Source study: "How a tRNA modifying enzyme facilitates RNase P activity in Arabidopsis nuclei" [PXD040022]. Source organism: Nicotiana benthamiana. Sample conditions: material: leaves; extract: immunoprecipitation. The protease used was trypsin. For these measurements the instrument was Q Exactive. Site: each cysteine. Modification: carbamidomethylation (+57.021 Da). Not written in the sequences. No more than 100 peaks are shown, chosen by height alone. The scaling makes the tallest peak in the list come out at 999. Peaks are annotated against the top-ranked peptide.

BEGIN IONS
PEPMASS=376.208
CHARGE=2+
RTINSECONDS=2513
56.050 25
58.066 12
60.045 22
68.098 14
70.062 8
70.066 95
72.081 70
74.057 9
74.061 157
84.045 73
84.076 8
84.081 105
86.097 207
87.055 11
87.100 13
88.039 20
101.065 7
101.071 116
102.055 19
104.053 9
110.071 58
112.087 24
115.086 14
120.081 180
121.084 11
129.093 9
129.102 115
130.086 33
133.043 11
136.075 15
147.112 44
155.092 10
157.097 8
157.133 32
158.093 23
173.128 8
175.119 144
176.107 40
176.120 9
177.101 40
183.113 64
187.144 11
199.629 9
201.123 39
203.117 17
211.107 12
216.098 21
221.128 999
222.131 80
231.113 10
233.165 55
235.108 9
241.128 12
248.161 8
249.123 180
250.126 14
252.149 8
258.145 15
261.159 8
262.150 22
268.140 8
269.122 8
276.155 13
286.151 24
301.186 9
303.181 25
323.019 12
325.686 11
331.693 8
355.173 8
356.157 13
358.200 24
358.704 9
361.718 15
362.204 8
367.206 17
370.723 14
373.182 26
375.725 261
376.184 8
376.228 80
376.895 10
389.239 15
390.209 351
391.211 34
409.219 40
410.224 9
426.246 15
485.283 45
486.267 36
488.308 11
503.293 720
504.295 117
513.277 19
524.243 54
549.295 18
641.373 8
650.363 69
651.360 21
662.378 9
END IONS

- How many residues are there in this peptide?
  7 residues.

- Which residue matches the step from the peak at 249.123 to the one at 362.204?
  The residue mass of leucine or isoleucine (L/I) is 113.084, which matches the gap of 113.081.

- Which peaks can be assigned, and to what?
    60.045 immonium S
  74.061 a1
  86.097 immonium L/I
  87.100 immonium L/I iso1
  112.087 immonium R-17
  120.081 immonium F
  121.084 immonium F iso1
  158.093 y1-17
  175.119 y1
  176.120 y1 iso1
  216.098 int GAS
  221.128 a2
  222.131 a2 iso1
  231.113 b2-18
  233.165 int FL-28
  249.123 b2
  250.126 b2 iso1
  252.149 y5(2+)
  261.159 int FL
  262.150 y2
  325.686 y6(2+)
  362.204 b3
  367.206 precursor-18(2+)
  373.182 y4-17
  390.209 y4
  391.211 y4 iso1
  485.283 y5-18
  486.267 y5-17
  503.293 y5
  504.295 y5 iso1
  650.363 y6

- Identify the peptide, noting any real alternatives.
  TFLGASR
How sure: high, 99%

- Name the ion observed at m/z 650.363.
  The m/z 650.363 peak is y6, meaning the last 6 residues (FLGASR), charge 1+.

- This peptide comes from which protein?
  Cysteine protease (LOC107771814, B2CDE1, Nicotiana tabacum), residues 107 to 113; it is shared, with other genes numbering 1.

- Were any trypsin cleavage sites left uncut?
  No.

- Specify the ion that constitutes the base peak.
  m/z 221.128 is labelled a2, which refers to the first 2 residues (TF), charge 1+, minus CO.